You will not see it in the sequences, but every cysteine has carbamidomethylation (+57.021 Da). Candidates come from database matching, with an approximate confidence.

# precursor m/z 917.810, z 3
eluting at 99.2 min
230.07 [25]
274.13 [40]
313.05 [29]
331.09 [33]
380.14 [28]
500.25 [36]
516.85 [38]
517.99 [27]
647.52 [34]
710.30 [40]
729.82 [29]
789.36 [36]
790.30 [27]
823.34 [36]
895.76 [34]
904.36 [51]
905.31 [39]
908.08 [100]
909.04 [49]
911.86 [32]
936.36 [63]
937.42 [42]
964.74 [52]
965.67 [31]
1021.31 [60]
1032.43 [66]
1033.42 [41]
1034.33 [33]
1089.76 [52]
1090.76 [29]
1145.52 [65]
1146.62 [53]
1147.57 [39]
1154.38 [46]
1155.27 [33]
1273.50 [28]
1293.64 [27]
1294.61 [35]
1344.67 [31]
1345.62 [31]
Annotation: y15^2 = 908.08; y8 = 1032.43; y9 = 1145.52; b8 = 936.36; y17^2 = 1021.31; y16^2 = 964.74; y18^2 = 1089.76; y7 = 904.36; y19^2 = 1154.38; b8 13C = 937.42; y2 = 274.13; b6 = 710.30; y8^2 = 516.85; y4 = 500.25; b7 = 823.34; y6 = 789.36; b11^2 = 647.52; b3 = 331.09; y11 13C = 1345.62; y11 = 1344.67; y12^2 = 729.82; b3-18 = 313.05; y10 = 1273.50; b11 = 1293.64; b2 = 230.07
Interpretation: DNTIEHLLPLFLAQLKDECPEVR via the M+1 peak
How sure: strong, 90%
Competing matches: -
Mods: only the fixed ones
Explained intensity: 67%
Source protein: Serine/threonine-protein phosphatase 2A 65 kDa regulatory subunit A alpha isoform (PPP2R1A, P30153)
Species: Homo sapiens
Neutral mass: 2750.408 Da (M+1 peak)
Order taken from the database: D1-N2, P9-F11, E18-C19, P20-E21, V22-R23

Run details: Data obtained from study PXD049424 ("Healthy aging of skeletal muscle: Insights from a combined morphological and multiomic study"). Origin (species): Homo sapiens. Recorded for this sample: material: skeletal muscle biopsy; clinical group: healthy (no neuromuscular disorder); extract: whole tissue protein lysate, tryptic digest. Digestion enzyme: trypsin. Fragmentation: HCD; instrument: Orbitrap Fusion Lumos. Fragment m/z values are accurate only to about 0.5.